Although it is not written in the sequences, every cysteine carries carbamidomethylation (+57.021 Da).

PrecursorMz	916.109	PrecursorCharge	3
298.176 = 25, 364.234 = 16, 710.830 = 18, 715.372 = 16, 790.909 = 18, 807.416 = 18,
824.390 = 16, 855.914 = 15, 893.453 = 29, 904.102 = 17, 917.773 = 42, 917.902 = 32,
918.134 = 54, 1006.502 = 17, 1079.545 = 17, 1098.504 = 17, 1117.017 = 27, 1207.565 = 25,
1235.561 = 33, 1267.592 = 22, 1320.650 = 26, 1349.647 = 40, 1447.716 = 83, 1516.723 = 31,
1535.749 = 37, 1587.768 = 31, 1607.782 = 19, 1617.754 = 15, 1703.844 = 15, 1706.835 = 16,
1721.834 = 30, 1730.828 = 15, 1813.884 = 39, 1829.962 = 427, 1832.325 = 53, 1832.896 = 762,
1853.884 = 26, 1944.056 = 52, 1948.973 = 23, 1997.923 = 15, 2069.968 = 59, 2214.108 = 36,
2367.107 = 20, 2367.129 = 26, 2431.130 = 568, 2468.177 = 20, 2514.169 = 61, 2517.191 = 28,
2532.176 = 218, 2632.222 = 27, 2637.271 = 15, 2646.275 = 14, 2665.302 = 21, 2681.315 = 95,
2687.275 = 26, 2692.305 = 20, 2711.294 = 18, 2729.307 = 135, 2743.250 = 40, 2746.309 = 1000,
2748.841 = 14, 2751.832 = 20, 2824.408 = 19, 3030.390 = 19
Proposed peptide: LTTPTYGDLNHLVSATM(+15.99)SGVTTCLR + a sodium ion in place of a proton (+21.982 Da) (site open)
Est. probability: 0.40
Other contenders: n/a
Annotation: y8+ = 893.45 | y19+ = 2069.97 | y20++ +Y = 1117.02 | y22+ +PT = 2431.13 | y23+ +T = 2532.18 | b10+ = 1098.50 | b11+ +H = 1235.56 | b13+ +LV = 1447.72 | b16+ +SAT = 1706.84 | b17+ +M(+15.99) = 1853.88 | b19+ +SG = 1997.92 | y22-CH4SO+ = 2367.13 | y22-NH3++ = 1207.57 | y23-CH4SO+ = 2468.18 | y23-H2O+ = 2514.17 | b3-H2O+ = 298.18 | b15-H2O+ = 1587.77 | prec+ = 2746.31

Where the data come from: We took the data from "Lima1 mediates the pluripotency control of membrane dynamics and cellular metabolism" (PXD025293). This one is from Mus musculus. Conditions of this sample: treatment: proximity-dependent biotinylation of Lima1 interactors; extract: anti-biotin antibody enrichment of biotinylated peptides. Proteolytic enzyme: trypsin. Analysis was carried out on timsTOF Pro. Fragment m/z values are singly charged equivalents where a charge could be assigned, and as recorded otherwise.